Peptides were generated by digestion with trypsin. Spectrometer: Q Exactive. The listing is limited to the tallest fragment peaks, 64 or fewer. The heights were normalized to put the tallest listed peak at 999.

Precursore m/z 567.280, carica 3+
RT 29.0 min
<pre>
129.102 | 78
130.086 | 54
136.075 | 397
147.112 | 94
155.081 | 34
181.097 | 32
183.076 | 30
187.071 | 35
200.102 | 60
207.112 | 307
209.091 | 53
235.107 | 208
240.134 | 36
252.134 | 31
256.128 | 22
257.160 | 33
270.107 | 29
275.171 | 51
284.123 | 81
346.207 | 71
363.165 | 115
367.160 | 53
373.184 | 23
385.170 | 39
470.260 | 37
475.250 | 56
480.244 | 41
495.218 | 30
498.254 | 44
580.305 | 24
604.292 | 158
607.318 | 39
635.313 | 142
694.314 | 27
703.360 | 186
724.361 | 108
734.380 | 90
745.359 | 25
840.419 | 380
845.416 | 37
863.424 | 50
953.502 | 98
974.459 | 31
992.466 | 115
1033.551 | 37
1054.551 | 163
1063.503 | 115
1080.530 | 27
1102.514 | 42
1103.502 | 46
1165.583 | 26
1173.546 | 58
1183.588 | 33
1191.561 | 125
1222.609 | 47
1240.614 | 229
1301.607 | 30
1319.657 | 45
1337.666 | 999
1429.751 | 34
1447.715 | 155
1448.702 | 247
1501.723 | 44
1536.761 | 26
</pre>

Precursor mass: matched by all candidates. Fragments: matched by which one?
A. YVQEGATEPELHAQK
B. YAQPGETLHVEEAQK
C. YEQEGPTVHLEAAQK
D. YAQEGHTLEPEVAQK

The answer is B. Matched fragment ions of the b and y series: 4 for A, 15 for B, 4 for C and 7 for D.

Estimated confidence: 99%
Assigned peaks:
mz,ion
1337.666,y_12+
136.075,Y immonium
840.419,y_7+
207.112,a_2+
1448.702,y_13-NH3+
1240.614,y_11+
235.107,b_2+
703.360,y_6+
1054.551,y_9+
604.292,y_5+
1447.715,y_13-H2O+
635.313,PGETLH internal
363.165,b_3+
724.361,y_13-H2O++
953.502,y_8+
147.112,y_1+
284.123,PGE internal
129.102,y_1-H2O+
346.207,y_3+
200.102,AQ internal
475.250,y_4+
130.086,y_1-NH3+
275.171,y_2+
1222.609,y_11-H2O+
1319.657,y_12-H2O+
498.254,PGETL internal
385.170,PGET internal
187.071,GE internal
155.081,PG internal
257.160,y_2-H2O+
1183.588,y_10+
495.218,HVEE internal
1165.583,y_10-H2O+
1536.761,y_14+